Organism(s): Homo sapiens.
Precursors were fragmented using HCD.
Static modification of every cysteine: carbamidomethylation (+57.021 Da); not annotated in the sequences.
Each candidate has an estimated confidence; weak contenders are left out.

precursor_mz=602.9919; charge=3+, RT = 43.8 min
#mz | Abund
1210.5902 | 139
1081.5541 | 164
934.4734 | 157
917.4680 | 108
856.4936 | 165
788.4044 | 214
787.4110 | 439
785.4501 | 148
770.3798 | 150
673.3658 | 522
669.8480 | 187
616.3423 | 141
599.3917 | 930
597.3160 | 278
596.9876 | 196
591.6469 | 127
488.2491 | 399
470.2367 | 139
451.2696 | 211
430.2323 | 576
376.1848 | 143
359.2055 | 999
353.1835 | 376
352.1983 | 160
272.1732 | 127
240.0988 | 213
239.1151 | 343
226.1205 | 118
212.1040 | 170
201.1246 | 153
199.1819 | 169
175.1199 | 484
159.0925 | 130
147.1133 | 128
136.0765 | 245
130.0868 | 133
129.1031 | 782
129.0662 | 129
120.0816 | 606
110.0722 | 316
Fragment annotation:
175.1199 → y1+ +R
359.2055 → y3+ +PS
488.2491 → y4+ +E
616.3423 → y5+ +K
673.3658 → y6+ +G
787.4110 → y7+ +N
934.4734 → y8+ +F
1081.5541 → y9+ +F
1210.5902 → y10+ +E
669.8480 → y11++ +K
470.2367 → y4-H2O+
770.3798 → y7-NH3+
239.1151 → b2-H2O+
240.0988 → b2-NH3+
352.1983 → b3-H2O+
353.1835 → b3-NH3+
451.2696 → b4-H2O+
596.9876 → p-H2O+++
597.3160 → p-NH3+++
120.0816 → imm. F
Rank 1: QQLVKEFFNGKEPSR
Certainty: 99%
Precursor error: +6.3 ppm
Share of listed intensity explained: 56%
Bonds covered: 10 of 14
Protein: Endoplasmic reticulum chaperone BiP (HSPA5, P11021)
Neutral mass: 1805.954 Da